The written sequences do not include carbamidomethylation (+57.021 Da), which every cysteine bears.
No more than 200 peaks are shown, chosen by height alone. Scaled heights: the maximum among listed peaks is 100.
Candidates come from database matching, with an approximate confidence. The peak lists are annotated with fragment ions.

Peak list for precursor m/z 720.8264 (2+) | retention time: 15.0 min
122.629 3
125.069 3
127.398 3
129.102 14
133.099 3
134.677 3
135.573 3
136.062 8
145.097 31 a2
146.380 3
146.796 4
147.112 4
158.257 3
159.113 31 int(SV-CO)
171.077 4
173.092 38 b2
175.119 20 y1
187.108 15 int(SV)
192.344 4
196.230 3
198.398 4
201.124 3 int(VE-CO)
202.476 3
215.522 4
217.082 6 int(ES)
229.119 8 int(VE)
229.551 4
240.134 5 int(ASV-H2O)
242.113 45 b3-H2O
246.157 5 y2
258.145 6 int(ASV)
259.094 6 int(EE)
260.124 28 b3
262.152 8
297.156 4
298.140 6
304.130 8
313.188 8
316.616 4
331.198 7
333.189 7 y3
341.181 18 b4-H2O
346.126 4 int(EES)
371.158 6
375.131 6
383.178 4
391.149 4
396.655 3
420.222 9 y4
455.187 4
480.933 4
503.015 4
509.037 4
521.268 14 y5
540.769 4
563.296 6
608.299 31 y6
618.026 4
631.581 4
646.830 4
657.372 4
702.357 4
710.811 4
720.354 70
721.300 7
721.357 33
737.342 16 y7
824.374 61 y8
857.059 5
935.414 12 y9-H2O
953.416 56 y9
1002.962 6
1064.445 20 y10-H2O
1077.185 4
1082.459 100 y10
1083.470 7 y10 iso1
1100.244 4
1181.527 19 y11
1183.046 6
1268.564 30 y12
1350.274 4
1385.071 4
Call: TASVEESESTSSAR (99%)
Explained intensity: 66%; Measured neutral mass: 1439.638 Da

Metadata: Sample species: Homo sapiens. Fragmentation technique: HCD.